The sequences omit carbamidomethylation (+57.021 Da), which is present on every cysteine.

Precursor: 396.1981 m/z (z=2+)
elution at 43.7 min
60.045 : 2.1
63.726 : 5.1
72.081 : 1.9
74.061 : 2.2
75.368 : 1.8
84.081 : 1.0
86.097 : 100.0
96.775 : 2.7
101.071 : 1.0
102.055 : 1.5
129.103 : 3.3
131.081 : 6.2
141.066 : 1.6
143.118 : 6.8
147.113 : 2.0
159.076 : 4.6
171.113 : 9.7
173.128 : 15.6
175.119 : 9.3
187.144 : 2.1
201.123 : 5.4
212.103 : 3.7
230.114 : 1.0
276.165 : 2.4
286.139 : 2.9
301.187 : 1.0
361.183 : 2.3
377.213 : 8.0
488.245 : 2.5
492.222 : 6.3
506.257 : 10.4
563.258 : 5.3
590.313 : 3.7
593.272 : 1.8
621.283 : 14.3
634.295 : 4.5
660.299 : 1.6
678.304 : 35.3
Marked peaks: 175.119 y1, 276.165 y2, 377.213 y3, 506.257 y4, 621.283 y5, 678.304 y6, 171.113 b2, 286.139 b3, 488.245 y4-H2O, 660.299 y6-H2O, 143.118 a2, 74.061 Imm-T, 86.097 Imm-L/I, 102.055 Imm-E
Interpretation: LGDETTR [99%]
Precursor error: -0.6 ppm
Intensity explained: 71%
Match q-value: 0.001
Precursor neutral mass: 790.382 Da

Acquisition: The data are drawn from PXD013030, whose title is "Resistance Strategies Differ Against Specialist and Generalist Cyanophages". The sample: organism: Synechococcus; treatment: cyanophage infection. For digestion, trypsin was used. The fragmentation method was HCD, and the measurements were made on Q Exactive.